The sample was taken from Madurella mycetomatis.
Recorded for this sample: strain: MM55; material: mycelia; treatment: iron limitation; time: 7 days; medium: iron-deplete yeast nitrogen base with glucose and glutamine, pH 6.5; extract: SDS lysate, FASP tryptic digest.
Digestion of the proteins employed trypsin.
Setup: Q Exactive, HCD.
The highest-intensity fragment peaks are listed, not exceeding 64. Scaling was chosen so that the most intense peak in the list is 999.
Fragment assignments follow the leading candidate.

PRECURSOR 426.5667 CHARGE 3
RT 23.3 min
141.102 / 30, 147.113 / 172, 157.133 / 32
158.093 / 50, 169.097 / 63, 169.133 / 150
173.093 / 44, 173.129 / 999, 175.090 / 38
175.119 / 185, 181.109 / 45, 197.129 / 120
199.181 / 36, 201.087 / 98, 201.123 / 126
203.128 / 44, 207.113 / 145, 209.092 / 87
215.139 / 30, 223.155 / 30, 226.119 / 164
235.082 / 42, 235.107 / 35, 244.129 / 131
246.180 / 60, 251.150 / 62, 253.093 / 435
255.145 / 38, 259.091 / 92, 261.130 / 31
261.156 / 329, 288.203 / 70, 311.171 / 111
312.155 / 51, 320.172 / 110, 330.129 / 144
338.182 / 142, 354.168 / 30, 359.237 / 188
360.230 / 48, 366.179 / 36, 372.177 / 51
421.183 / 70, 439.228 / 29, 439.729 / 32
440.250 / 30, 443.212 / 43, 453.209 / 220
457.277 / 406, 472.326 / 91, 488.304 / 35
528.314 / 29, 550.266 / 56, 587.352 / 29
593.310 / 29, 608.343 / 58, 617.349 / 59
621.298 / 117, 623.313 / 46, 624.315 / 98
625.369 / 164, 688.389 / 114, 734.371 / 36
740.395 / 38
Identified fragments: [(147.113, "y1"), (173.129, "a2"), (201.123, "b2"), (244.129, "y2-17"), (261.156, "y2"), (311.171, "int(PVN)"), (320.172, "int(SLH-18)"), (338.182, "int(SLH)"), (366.179, "int(LHD)"), (421.183, "int(HDPA)"), (439.228, "y8^2+"), (439.729, "y8^2+ isotope"), (440.250, "y4-17"), (453.209, "int(SLHD)"), (457.277, "y4"), (528.314, "y5"), (608.343, "y6-17"), (625.369, "y6"), (740.395, "y7")]
Proposed sequence: SLSLHDPAPVNK
Confidence: very high, 99%
Alternative assignments: -
Modified residues: none | Elemental formula: C56H92N16O18 | Precursor error: +0.6 ppm | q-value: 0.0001 | Source protein: Ubiquitin-activating enzyme E1 1 (MMYC01_204846, A0A175W5A8)